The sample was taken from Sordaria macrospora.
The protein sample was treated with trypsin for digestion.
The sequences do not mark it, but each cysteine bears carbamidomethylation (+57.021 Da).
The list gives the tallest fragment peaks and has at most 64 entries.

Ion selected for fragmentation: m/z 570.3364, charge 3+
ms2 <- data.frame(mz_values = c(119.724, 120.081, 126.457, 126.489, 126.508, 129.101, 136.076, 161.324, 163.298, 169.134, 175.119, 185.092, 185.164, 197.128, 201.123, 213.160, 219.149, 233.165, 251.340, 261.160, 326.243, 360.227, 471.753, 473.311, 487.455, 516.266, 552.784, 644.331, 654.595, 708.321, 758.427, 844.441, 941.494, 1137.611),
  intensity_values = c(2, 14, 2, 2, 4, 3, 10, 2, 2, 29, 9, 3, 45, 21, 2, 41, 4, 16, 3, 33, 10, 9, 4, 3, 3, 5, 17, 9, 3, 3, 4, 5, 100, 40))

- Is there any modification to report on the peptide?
  Nope.

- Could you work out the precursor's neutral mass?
  Take the m/z, subtract 1.00728, multiply what remains by 3, and you get 1707.987 Da.

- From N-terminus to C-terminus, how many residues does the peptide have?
  Peptide length = 15 residues.

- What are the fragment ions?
  - 175.12: y1
- 516.27: y4
- 644.33: y5
- 844.44: y7
- 941.49: y8
- 1137.61: y10
- 213.16: b2
- 326.24: b3
- 473.31: b4
- 185.16: a2
- 169.13: int VP-CO
- 185.09: int PS
- 197.13: int VP
- 201.12: int SL
- 233.17: int IF-CO
- 261.16: int IF
- 360.23: int VIF
- 120.08: imm(F)

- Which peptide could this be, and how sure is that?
  IVIFVPVPSLQGFHR
Estimated probability: 0.99

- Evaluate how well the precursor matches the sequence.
  Calculation gives m/z 570.3348, hence an error of +2.9 ppm.

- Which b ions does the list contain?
  b2, b3 and b4.

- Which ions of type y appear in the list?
  y1, y4, y5, y7, y8 and y10.

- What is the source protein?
  40S ribosomal protein S7 (SMACR_06672, A0A8S8ZP33), residues 64 to 78.